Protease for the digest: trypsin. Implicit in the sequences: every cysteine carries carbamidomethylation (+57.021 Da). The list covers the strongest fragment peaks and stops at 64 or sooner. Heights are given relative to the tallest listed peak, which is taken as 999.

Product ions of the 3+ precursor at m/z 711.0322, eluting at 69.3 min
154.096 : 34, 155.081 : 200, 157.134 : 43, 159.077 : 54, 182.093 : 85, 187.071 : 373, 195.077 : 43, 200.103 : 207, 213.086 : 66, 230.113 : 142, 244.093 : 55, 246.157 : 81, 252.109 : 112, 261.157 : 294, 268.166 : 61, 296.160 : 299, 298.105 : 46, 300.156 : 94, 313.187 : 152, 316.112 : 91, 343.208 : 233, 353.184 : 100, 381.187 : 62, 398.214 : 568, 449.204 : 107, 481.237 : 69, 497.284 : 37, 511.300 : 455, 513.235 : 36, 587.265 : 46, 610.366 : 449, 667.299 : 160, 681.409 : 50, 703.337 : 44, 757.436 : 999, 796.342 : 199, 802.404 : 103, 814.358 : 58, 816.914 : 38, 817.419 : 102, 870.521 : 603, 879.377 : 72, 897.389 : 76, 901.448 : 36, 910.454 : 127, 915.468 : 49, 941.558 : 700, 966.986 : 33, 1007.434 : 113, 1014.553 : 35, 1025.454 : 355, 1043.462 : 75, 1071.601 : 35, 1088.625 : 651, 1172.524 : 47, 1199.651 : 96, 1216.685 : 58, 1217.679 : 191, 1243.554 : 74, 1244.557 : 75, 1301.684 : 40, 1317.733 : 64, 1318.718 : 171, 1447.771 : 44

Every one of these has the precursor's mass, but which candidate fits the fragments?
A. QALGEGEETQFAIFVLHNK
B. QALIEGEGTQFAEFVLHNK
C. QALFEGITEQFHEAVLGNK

Result: A, QALGEGEETQFAIFVLHNK.

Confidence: confident, 99%
Interpreted peaks: y2 +NK (261.157), y3 +H (398.214), y4 +L (511.300), y5 +V (610.366), y6 +F (757.436), y7 +I (870.521), y8 +A (941.558), y9 +F (1088.625), y10 +Q (1216.685), y11 +T (1317.733), b2 +QA (200.103), b3 +L (313.187), b8 (814.358), b10 +TQ (1043.462), y3-NH3 (381.187), y9-NH3 (1071.601), y10-NH3 (1199.651), y16-NH3²⁺ (901.448), b2-H2O (182.093), b3-NH3 (296.160), b4-NH3 (353.184), b5-H2O (481.237), b7-H2O (667.299), b8-H2O (796.342), b9-H2O (897.389), b10-H2O (1025.454), b11-H2O (1172.524), b12-H2O (1243.554), internal GE-CO (159.077), internal GE (187.071), internal TQ (230.113), internal GEG (244.093), internal HN (252.109), internal EGE-H2O (298.105), internal LGE (300.156), internal EGE (316.112), internal FVLH (497.284), b12-H2O+i (1244.557)